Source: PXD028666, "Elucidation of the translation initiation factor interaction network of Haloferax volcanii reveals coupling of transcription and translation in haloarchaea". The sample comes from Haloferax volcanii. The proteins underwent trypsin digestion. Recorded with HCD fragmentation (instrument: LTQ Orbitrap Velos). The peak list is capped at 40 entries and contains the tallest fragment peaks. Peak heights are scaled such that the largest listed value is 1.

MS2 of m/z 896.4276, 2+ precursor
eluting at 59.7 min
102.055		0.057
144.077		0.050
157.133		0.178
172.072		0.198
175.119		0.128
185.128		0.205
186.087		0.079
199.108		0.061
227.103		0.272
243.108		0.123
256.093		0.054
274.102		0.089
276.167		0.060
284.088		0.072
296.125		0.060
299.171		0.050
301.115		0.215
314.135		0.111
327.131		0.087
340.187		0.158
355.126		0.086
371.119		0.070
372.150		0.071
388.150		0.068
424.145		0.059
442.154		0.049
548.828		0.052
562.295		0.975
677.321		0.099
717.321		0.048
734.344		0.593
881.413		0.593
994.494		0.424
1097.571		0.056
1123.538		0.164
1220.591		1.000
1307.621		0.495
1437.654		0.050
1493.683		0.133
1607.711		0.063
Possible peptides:
#1 IANGESPELFGDGTQTR: 99%
Mods: none
Calculated monoisotopic mass: 1790.8435 Da
Error: -1.6 ppm
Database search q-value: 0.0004
Precursor neutral mass: 1790.841 Da
Matched peaks: 102.055 (E immonium), 144.077 (internal NG-CO), 157.133 (a2), 172.072 (internal NG), 175.119 (y1), 185.128 (b2), 186.087 (internal AN), 199.108 (internal PE-CO), 227.103 (internal PE), 243.108 (internal ANG), 256.093 (internal GES-H2O), 274.102 (internal GES), 276.167 (y2), 296.125 (internal ESP-H2O), 299.171 (b3), 301.115 (internal NGE), 314.135 (internal ESP), 340.187 (internal PEL), 372.150 (internal ANGE), 388.150 (internal NGES), 562.295 (y5), 677.321 (y6), 717.321 (y7-NH3), 734.344 (y7), 881.413 (y8), 994.494 (y9), 1123.538 (y10), 1220.591 (y11), 1307.621 (y12), 1493.683 (y14)